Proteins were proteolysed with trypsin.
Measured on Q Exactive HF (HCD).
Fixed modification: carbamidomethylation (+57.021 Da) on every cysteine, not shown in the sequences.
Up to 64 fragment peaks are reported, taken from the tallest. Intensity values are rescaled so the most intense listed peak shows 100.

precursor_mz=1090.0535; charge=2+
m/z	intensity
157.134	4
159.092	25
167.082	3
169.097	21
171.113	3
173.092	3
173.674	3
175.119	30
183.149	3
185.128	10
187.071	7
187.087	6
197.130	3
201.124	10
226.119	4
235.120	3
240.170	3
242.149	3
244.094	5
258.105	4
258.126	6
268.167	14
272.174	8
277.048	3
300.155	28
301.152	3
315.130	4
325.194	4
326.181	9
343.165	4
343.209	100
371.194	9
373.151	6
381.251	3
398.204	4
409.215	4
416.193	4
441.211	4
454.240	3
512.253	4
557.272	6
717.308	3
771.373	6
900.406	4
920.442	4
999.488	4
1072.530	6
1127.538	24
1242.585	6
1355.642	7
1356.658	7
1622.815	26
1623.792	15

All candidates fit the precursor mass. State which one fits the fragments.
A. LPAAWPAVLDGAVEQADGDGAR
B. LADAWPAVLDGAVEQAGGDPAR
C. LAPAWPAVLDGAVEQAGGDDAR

Answer: B
b and y ions matched in the spectrum: 1 for A, 13 for B and 2 for C.

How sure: 99%
Fragment assignments:
y3 343.209
y1 175.119
b3 300.155
y17 1622.815
W immonium 159.092
y12 1127.538
internal-PA 169.097
internal-PAV 268.167
b2 185.128
y3-NH3 326.181
b4 371.194
internal-AD 187.071
y14 1355.642
y8 771.373
b5 557.272
internal-DAW 373.151
y13 1242.585
internal-AW 258.126
internal-DGA 244.094
a2 157.134
y4-NH3 441.211
y10 999.488
y9 900.406
internal-AV 171.113
internal-PAVL 381.251